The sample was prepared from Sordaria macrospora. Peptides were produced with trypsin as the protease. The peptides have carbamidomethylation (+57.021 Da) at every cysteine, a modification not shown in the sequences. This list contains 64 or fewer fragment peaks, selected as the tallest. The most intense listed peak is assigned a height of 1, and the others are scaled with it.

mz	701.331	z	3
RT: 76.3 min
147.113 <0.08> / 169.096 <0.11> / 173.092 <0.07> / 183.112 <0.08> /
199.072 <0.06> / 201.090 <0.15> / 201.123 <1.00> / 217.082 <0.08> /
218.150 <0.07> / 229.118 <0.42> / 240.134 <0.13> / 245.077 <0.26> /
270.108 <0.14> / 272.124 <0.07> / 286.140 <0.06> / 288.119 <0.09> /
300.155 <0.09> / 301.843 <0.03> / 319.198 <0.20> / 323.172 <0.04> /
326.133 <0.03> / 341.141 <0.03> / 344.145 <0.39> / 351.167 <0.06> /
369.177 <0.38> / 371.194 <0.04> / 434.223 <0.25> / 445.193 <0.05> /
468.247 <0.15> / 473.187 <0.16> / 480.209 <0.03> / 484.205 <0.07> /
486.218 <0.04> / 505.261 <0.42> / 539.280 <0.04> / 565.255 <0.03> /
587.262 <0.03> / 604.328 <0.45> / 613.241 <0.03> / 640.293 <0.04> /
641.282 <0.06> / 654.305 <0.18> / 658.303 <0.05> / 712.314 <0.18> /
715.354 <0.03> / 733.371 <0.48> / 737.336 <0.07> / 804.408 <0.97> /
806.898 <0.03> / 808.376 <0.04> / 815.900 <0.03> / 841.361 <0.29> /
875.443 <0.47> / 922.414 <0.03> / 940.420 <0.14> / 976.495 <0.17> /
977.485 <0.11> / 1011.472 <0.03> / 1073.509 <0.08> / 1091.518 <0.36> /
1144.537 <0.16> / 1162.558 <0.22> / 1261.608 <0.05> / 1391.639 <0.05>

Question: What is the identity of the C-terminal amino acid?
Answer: Lysine (K).

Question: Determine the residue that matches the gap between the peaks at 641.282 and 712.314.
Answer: Measured gap 71.032 versus residue mass 71.037: a match to alanine (A).

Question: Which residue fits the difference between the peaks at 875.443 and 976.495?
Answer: The observed gap, 101.052, agrees with the residue mass of threonine (T), 101.048.

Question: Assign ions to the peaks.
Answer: y1+ +K = 147.113; y2+ +A = 218.150; y3+ +T = 319.198; y4+ +D = 434.223; y5+ +A = 505.261; y6+ +V = 604.328; y7+ +E = 733.371; y8+ +A = 804.408; y9+ +A = 875.443; y10+ +T = 976.495; y11+ +D = 1091.518; y12+ +A = 1162.558; b2+ +DL = 229.118; b3+ +D = 344.145; b4+ +E = 473.187; b6+ +PA = 641.282; b7+ +A = 712.314; b8+ +E = 841.361; b9+ +V = 940.420; y7-H2O+ = 715.354; y11-H2O+ = 1073.509; y12-H2O+ = 1144.537; b3-H2O+ = 326.133; b9-H2O+ = 922.414; a2+ = 201.123; a4+ = 445.193; internal PA = 169.096; internal TA = 173.092; internal DT-H2O = 199.072; internal DT = 217.082; internal PAA = 240.134; internal DE = 245.077; internal ADT-H2O = 270.108; internal AAE = 272.124; internal VAD = 286.140; internal ADT = 288.119; internal AEV = 300.155; internal EPAA = 369.177; internal AAEV = 371.194; internal PAAEV = 468.247; internal PAAEVA = 539.280

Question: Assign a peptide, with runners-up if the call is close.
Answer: DLDEPAAEVADTAAEVADTAK, 0.99

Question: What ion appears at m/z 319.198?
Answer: m/z 319.198 is labelled y3+, which refers to the last 3 residues (TAK), charge 1+.

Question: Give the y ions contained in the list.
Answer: y1, y2, y3, y4, y5, y6, y7, y8, y9, y10, y11 and y12.